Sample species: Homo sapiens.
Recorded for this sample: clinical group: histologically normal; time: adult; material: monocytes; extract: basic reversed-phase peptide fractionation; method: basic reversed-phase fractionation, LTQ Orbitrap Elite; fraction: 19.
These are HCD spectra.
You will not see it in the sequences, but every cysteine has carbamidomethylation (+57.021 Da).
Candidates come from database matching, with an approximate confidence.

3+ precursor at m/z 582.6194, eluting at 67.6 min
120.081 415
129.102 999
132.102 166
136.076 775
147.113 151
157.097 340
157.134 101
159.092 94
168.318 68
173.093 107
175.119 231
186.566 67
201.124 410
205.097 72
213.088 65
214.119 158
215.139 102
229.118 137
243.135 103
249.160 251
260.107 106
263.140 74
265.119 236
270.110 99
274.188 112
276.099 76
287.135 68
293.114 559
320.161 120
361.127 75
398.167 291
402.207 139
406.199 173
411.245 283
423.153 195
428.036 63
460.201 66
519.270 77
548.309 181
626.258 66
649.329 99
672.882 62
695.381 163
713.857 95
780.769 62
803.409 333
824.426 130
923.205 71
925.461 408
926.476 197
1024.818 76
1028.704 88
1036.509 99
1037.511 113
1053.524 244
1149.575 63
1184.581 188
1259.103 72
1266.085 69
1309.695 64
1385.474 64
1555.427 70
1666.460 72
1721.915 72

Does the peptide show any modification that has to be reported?
Yes, record carbamylation on the N-terminus.

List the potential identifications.
  (+43.01)-IYELMQTEFHHVR - almost certain, 99%

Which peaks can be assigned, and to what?
y1 (175.12); y2 (274.19); y3 (411.25); y4 (548.31); y5 (695.38); y6 (824.43); y7 (925.46); y8 (1053.52); y9 (1184.58); y10^2 (649.33); y11^2 (713.86); b1 (157.10); b2 (320.16); y8-NH3 (1036.51); a1 (129.10); internal-EL-CO (215.14); internal-EL (243.14); internal-MQ (260.11); internal-YE-CO (265.12); internal-YE (293.11); internal-YEL (406.20); imm(F) (120.08); imm(Y) (136.08); y8-NH3 iso1 (1037.51)

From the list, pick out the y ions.
y1, y2, y3, y4, y5, y6, y7, y8, y9, y10 and y11.

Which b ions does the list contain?
b1 and b2.